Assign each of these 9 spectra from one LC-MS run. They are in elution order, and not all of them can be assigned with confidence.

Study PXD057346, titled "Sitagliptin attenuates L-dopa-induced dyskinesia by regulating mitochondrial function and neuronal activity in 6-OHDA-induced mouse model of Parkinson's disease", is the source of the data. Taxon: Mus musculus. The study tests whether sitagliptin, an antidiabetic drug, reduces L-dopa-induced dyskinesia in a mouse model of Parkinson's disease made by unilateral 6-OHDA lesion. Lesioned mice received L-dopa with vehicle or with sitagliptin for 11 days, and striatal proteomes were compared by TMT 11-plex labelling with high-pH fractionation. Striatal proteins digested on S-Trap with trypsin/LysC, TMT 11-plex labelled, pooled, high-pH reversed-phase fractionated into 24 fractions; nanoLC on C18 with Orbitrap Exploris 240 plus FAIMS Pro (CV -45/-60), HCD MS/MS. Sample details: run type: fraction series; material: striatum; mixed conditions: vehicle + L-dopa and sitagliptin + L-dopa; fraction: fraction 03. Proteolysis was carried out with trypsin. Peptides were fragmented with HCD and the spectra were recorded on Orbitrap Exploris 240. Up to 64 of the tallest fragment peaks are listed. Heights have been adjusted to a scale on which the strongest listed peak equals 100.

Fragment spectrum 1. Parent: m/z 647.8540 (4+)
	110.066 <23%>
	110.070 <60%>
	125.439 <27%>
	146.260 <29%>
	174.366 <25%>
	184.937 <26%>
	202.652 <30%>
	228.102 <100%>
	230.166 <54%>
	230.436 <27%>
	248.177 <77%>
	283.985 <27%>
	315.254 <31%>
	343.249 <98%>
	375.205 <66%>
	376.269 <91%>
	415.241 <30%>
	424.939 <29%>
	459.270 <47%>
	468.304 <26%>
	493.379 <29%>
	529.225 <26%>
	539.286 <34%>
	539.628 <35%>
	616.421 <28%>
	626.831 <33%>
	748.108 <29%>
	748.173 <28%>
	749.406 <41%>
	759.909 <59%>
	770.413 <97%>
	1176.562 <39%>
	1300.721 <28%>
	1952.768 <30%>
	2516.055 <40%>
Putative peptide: unidentified

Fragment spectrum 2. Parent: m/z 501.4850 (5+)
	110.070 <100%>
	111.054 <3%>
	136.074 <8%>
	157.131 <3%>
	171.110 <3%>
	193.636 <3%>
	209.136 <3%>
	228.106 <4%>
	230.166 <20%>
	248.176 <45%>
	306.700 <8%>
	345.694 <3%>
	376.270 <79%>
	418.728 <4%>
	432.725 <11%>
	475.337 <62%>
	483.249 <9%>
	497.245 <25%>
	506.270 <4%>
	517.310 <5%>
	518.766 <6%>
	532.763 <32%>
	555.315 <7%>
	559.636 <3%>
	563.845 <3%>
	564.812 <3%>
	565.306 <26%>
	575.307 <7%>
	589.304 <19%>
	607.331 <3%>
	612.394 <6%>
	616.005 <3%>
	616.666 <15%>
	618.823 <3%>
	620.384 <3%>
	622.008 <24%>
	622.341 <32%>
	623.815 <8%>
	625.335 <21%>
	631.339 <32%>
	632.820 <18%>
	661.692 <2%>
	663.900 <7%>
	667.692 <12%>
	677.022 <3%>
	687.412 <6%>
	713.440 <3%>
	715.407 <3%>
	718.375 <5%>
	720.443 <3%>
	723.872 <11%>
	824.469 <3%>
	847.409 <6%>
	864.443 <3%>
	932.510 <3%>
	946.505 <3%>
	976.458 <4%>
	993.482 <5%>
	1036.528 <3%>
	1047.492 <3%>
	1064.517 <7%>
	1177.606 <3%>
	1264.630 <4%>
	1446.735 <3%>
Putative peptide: no confident match

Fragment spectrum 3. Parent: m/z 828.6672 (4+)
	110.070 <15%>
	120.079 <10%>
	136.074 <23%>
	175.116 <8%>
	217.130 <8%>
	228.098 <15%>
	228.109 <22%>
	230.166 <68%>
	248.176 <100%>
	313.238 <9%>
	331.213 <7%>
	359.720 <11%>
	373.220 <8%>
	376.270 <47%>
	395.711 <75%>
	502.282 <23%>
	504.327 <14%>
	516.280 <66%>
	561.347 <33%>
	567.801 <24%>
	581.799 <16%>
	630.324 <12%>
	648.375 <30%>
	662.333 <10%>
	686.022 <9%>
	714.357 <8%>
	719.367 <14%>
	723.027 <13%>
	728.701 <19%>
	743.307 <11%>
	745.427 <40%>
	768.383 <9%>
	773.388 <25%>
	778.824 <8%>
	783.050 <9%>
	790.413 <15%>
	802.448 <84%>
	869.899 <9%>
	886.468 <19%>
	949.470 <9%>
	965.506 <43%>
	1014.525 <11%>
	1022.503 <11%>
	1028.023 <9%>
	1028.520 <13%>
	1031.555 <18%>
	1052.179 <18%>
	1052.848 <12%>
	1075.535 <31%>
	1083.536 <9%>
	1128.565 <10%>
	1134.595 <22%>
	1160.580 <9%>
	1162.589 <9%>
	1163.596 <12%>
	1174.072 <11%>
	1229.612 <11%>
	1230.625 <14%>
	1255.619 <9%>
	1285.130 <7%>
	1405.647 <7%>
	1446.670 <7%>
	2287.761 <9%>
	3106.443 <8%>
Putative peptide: unidentified

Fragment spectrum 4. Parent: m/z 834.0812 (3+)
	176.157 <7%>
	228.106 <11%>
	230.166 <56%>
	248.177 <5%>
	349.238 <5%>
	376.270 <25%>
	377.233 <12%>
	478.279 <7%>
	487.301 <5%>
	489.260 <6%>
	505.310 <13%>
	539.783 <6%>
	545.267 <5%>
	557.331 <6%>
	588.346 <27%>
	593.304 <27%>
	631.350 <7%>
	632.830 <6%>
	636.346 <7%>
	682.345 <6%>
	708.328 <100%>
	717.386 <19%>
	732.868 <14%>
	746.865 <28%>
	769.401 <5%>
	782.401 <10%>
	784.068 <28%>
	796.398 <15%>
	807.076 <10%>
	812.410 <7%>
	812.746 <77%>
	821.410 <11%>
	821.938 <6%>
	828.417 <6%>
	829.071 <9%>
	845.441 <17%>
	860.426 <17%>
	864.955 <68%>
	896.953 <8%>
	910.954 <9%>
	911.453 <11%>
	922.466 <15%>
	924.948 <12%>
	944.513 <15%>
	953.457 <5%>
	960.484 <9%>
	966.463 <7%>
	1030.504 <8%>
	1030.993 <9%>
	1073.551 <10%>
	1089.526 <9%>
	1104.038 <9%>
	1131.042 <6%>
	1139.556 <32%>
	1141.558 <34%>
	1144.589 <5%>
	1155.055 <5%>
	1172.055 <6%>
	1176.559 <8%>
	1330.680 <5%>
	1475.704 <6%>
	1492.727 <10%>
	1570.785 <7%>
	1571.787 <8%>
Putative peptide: [TMT6plex]-FTDDLRESVAEVQEM[Oxidation]EK[TMT6plex]
Probability correct: 0.99
Fragment annotation: 230.166 [whole tag] | 349.238 [a1] | 376.270 [y1] | 377.233 [b1] | 478.279 [b2] | 487.301 [y2-H2O] | 489.260 [b6^2] | 505.310 [y2] | 545.267 [b7-NH3^2] | 588.346 [y3-CH4SO] | 593.304 [b3] | 682.345 [b10^2] | 708.328 [b4] | 717.386 [y4-CH4SO] | 746.865 [b11^2] | 796.398 [b12^2] | 812.746 [prec-CH4SO^3] | 821.410 [b5] | 845.441 [y5-CH4SO] | 860.426 [b13^2] | 864.955 [y13-CH4SO^2] | 896.953 [y13^2] | 924.948 [b14^2] | 944.513 [y6-CH4SO] | 960.484 [b6-NH3] | 1073.551 [y7-CH4SO] | 1089.526 [b7-NH3] | 1144.589 [y8-CH4SO] | 1176.559 [b8-NH3] | 1330.680 [y10-CH4SO] | 1475.704 [b11-NH3] | 1492.727 [b11]

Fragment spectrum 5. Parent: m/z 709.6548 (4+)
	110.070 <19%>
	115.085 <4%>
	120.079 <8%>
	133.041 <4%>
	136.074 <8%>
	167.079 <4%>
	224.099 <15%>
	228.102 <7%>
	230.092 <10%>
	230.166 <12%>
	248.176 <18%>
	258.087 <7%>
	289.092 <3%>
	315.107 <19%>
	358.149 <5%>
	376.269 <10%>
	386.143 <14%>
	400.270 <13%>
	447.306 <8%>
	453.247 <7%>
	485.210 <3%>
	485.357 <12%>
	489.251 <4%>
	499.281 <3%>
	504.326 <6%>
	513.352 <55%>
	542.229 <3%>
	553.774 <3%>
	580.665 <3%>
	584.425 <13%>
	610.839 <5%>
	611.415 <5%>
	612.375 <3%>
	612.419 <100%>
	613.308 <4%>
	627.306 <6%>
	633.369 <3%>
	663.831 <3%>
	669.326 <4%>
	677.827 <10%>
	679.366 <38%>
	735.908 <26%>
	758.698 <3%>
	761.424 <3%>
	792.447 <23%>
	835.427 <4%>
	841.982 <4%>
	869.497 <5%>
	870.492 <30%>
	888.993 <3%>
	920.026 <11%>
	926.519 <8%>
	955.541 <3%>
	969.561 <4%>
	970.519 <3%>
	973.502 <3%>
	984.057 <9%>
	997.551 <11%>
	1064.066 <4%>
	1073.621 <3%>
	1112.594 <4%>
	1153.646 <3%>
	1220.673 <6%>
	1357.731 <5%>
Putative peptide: no reliable match

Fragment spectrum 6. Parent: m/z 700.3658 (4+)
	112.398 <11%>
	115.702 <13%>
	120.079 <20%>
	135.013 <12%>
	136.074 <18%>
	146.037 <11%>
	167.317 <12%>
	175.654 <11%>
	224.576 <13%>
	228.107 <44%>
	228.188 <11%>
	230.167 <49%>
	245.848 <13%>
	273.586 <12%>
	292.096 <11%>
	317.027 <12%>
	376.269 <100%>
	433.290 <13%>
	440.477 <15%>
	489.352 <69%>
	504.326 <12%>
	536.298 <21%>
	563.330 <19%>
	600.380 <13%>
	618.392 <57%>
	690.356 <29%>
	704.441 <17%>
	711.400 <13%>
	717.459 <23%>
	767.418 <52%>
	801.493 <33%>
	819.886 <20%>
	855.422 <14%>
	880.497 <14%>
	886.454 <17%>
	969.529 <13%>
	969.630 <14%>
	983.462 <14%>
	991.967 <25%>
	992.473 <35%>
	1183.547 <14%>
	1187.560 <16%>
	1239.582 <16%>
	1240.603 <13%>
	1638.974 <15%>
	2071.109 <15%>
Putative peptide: [TMT6plex]-FSVFGIDEDERNVSTGVVELK[TMT6plex]
Probability correct: 0.90
Fragment annotation: 120.079 [immonium F] | 230.167 [whole tag] | 376.269 [y1] | 489.352 [y2] | 563.330 [b3] | 600.380 [y3-H2O] | 618.392 [y3] | 717.459 [y4] | 767.418 [b5] | 819.886 [b12^2] | 880.497 [b6] | 983.462 [b16-NH3^2] | 991.967 [b16^2] | 992.473 [b16^2+i] | 1239.582 [b9]
Further peaks fit a co-eluting peptide: [TMT6plex]-MESLPLGDDLPSLQK[TMT6plex] (3+), giving 504.326 [y2] | 690.356 [b4] | 704.441 [y4] | 801.493 [y5] | 1187.560 [b9]

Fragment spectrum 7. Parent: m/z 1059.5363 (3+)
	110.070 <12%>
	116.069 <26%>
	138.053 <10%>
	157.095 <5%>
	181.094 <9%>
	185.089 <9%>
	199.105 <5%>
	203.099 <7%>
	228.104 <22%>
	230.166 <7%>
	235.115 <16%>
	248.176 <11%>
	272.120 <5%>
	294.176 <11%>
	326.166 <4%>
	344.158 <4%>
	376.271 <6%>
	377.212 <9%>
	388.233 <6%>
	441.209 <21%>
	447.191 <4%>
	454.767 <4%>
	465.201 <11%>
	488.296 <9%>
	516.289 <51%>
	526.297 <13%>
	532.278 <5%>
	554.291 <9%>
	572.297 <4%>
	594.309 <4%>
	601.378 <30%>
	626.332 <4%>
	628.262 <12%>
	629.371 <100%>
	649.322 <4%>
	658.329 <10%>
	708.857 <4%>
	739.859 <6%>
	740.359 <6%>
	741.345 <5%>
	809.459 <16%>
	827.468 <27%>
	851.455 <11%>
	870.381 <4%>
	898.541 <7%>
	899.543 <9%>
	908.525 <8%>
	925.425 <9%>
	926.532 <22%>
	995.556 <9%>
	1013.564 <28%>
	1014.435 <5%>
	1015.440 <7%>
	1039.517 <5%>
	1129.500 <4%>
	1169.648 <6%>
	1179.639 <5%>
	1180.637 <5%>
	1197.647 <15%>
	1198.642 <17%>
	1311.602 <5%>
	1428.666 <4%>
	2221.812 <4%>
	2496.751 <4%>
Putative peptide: [TMT6plex]-GTQLPTVSPSPPVM[Oxidation]IPTVPHTEYIEGSP
Probability correct: 0.90
Fragment annotation: 110.070 [immonium H] | 116.069 [y1] | 181.094 [internal PT-H2O] | 185.089 [y2-H2O] | 199.105 [internal PT] | 203.099 [y2] | 230.166 [whole tag] | 235.115 [internal PH] | 272.120 [internal SPS] | 294.176 [internal PPV] | 344.158 [internal PVM[Oxidation]] | 388.233 [b2] | 441.209 [internal PPVM[Oxidation]] | 465.201 [internal PHTE] | 488.296 [a3] | 516.289 [b3] | 532.278 [internal PTVPH] | 554.291 [internal PPVM[Oxidation]I] | 601.378 [a4] | 628.262 [internal PHTEY] | 629.371 [b4] | 741.345 [internal PHTEYI] | 809.459 [b6-H2O] | 827.468 [b6] | 898.541 [a7] | 899.543 [a7+i] | 908.525 [b7-H2O] | 926.532 [b7] | 995.556 [b8-H2O] | 1013.564 [b8] | 1014.435 [y9-H2O] | 1015.440 [y9-H2O+i] | 1129.500 [y10] | 1169.648 [a10] | 1179.639 [b10-H2O] | 1180.637 [b10-H2O+i] | 1197.647 [b10] | 1198.642 [b10+i] | 1311.602 [y12-H2O]

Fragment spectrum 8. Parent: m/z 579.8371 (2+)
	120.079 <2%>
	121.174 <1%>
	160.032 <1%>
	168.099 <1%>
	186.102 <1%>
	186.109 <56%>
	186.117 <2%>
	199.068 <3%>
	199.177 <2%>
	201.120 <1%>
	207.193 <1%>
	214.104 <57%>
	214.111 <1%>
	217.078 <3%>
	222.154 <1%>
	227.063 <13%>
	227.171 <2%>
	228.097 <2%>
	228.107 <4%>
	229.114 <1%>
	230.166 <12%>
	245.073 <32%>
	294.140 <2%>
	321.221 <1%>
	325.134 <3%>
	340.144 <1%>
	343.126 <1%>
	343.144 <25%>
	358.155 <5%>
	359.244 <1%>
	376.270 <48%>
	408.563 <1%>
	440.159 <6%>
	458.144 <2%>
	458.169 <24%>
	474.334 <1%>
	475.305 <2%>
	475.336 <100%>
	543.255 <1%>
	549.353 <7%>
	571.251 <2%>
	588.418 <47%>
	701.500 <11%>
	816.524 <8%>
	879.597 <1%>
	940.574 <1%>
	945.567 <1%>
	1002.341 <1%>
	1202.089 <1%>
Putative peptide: no peptide assigned

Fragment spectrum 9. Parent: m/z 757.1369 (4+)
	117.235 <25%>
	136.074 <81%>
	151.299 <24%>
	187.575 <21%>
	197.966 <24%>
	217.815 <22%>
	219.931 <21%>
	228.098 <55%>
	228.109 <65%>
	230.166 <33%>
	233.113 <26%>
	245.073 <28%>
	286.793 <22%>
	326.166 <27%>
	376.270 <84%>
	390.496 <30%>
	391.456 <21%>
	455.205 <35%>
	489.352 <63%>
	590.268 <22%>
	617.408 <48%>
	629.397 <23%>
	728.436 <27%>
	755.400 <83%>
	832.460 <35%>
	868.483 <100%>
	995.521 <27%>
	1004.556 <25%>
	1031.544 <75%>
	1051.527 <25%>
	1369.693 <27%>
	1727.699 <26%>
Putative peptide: not identified